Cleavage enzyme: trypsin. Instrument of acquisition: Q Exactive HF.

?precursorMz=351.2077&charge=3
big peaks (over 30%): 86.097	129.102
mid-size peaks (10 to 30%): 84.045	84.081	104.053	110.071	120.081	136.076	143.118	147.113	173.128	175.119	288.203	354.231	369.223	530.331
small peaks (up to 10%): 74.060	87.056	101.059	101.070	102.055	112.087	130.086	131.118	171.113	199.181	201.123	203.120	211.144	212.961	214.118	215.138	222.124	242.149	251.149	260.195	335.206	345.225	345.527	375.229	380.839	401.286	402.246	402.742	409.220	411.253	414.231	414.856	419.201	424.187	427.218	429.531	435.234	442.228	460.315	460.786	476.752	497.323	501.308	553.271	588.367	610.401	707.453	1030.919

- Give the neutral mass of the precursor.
  The calculation (m/z − 1.00728) × 3 returns 1050.601 Da.

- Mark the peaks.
  - 175.119: y1
- 369.223: y3
- 497.323: y4
- 610.401: y5
- 707.453: y6
- 354.231: y6(2+)
- 411.253: y7(2+)
- 460.786: y8(2+)
- 402.742: y7-NH3(2+)
- 203.120: a2
- 345.527: precursor-NH3(3+)
- 84.081: immonium K-NH3
- 86.097: immonium L/I
- 87.056: immonium N
- 104.053: immonium M
- 112.087: immonium R-NH3

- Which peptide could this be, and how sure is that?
  MVNPLKPPR
P(correct): 0.99

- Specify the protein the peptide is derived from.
  Cordon-bleu WH2 repeat protein like 1 (COBLL1, A0A3Q1NNE9), residues 898 to 906.

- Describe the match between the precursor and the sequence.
  m/z calculated: 351.2075. Resulting error: +0.4 ppm.

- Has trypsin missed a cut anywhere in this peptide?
  It has none.

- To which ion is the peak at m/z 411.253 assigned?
  The m/z 411.253 peak is y7(2+), meaning the last 7 residues (NPLKPPR), charge 2+.